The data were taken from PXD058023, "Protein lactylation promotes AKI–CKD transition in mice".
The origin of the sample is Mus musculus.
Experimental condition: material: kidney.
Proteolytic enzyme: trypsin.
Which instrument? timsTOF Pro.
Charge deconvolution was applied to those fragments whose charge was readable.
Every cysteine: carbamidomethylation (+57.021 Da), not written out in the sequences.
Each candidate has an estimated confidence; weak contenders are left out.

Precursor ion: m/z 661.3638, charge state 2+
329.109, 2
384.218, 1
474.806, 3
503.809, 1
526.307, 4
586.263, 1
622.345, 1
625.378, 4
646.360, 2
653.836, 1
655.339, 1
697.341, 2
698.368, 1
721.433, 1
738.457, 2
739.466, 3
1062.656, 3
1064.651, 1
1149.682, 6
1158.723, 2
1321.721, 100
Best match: GDSGGPLIVHK[+86.0368]R (0.85) / something else (0.15)
Modified residues: hydroxyisobutyrylation on K11
Chemical formula: C57H96N18O18
Explained intensity: 88%
Bond coverage: 6 of 11
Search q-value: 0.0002
Measured neutral mass: 1320.713 Da
Order not fixed by the main ion series: G1-D2, P6-L7, H10-R12
Identified fragments: y3 526.307 | y4 625.378 | y5 738.457 | y7++ 474.806 | y9 1062.656 | y10 1149.682 | b8 697.341 | y5-NH3 721.433 | prec 1321.721